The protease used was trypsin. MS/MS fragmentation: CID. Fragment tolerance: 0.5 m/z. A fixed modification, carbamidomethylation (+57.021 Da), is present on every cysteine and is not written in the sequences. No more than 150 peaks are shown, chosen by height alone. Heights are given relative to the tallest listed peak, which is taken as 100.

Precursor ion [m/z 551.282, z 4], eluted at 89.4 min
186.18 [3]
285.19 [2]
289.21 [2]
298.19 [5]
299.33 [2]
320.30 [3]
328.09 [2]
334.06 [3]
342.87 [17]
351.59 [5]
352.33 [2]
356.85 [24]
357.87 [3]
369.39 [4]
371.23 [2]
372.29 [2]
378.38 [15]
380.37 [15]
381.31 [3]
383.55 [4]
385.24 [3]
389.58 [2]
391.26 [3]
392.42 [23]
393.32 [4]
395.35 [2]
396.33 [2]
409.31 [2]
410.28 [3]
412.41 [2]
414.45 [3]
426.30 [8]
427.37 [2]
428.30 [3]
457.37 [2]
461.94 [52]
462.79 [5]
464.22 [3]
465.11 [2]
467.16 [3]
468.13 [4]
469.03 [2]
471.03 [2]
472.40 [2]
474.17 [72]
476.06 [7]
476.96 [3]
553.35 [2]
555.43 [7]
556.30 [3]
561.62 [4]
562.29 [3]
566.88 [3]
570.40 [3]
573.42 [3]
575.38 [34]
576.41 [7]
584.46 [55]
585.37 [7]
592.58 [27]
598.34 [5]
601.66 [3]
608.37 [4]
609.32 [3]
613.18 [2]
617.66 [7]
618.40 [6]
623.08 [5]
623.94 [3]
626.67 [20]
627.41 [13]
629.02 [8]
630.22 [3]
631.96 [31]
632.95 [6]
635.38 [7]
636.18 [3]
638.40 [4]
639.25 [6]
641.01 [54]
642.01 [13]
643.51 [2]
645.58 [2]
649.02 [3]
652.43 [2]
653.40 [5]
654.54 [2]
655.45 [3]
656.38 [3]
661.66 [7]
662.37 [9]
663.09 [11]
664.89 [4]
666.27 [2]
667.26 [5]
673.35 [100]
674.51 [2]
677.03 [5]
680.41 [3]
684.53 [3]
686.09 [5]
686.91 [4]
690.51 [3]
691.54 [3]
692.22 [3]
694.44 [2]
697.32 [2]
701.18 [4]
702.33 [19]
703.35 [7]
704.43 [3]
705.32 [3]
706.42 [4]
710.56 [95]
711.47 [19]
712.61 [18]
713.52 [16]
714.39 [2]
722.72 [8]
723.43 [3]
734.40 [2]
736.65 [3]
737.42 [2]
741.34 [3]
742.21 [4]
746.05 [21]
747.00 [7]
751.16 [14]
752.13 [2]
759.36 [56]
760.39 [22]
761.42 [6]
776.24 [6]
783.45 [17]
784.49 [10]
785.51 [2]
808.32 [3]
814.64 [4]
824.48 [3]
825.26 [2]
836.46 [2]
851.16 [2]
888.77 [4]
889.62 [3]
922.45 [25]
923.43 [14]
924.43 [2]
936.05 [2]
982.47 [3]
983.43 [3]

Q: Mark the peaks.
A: 673.35 (y18+++), 710.56 (y13++), 474.17 (y13+++), 759.36 (y7+), 584.46 (b11++), 641.01 (b12++), 461.94 (y8++), 575.38 (b5+), 631.96 (b12-H2O++), 592.58 (y16+++), 922.45 (y8+), 356.85 (b6++), 392.42 (b7++), 760.39 (y7+ isotope), 746.05 (y14++), 626.67 (y11++), 702.33 (y6+), 783.45 (b7+), 380.37 (y7++), 751.16 (b14++), 923.43 (y8+ isotope), 784.49 (b7+ isotope), 426.30 (y4+), 722.72 (b13++), 576.41 (b5+ isotope), 703.35 (y6+ isotope), 428.30 (b4+), 186.18 (b2+), 289.21 (y3+), 427.37 (y4+ isotope)

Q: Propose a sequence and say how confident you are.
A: GKLEFHAPAESIYGFEHAAK
Estimated probability: 0.99

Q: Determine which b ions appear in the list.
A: b2, b4, b5, b6, b7, b11, b12, b13 and b14.

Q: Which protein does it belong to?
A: DUF2796 domain-containing protein (B9G79_13115, A0A1Z3NAG2, Bdellovibrio bacteriovorus), residues 41 to 60.

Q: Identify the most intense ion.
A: The peak at m/z 673.35 is y18+++: the last 18 residues (LEFHAPAESIYGFEHAAK), charge 3+.